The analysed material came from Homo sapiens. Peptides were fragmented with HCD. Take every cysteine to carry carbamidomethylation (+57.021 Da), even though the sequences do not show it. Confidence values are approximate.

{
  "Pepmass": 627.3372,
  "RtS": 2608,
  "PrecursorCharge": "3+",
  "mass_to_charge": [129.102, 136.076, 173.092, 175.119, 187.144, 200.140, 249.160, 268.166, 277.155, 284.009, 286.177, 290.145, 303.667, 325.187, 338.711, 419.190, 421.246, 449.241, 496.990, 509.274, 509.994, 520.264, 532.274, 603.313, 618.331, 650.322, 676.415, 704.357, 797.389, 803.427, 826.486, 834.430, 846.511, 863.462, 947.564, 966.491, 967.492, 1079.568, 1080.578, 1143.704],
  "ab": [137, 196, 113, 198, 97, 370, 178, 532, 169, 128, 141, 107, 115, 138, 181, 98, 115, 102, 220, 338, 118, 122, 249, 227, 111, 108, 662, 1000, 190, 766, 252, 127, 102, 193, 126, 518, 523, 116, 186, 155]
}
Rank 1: IFPDRATLYVTAIEDR
Posterior probability: 99%
Mods: none | Elemental formula: C85H134N22O26 | Mass error: +3.1 ppm | Cleavages seen: 9 of 15 | Neutral mass: 1878.990 Da | Residues the ladder does not order: I1-T7
Fragment matches: y1+ 175.119 | y2+ 290.145 | y3+ 419.190 | y4+ 532.274 | y5+ 603.313 | y6+ 704.357 | y7+ 803.427 | y8+ 966.491 | y9+ 1079.568 | internal ATL-H2O 268.166 | internal ATL 286.177 | internal ATLY 449.241 | Imm-Y 136.076 | y8+ 13C 967.492